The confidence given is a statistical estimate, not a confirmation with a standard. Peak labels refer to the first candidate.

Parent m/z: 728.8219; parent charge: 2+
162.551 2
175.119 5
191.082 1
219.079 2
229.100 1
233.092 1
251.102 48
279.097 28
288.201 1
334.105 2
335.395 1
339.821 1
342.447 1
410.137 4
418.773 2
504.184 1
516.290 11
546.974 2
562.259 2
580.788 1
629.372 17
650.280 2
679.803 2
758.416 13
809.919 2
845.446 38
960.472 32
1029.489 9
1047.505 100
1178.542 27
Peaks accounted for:
| m/z | ion |
|---|---|
| 175.12 | y1 |
| 288.20 | y2 |
| 516.29 | y4 |
| 629.37 | y5 |
| 758.42 | y6 |
| 845.45 | y7 |
| 960.47 | y8 |
| 1047.51 | y9 |
| 1178.54 | y10 |
| 279.10 | b2 |
| 410.14 | b3 |
| 1029.49 | y9-H2O |
| 251.10 | a2 |
| 191.08 | int(MS-CO) |
| 219.08 | int(MS) |
| 334.11 | int(MSD) |
Call: DYMSDSELNNLR (very strong, 99%)
PTMs: none
Chemical formula: C59H93N17O24S
Theoretical neutral mass: 1455.6300 Da
Mass error: -0.5 ppm
Intensity explained: 94%
Backbone bonds with an ion: 9 of 11
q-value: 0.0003
Neutral mass: 1455.629 Da
Order not fixed by the main ion series: D1-Y2

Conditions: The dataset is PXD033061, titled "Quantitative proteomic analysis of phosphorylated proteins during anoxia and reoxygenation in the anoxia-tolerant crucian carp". The sample derives from Carassius carassius. Brain tissue lysed, acetone-precipitated, reduced, alkylated and trypsin-digested; phosphopeptides enriched on TiO2; nano-LC C18 50 cm, 180 min gradient; Q Exactive data-dependent top-10 HCD, label-free quantitation. Sample details: material: brain; extract: phosphopeptides (TiO2 enrichment). Enzyme: trypsin. Mass spectrometer used: Q Exactive.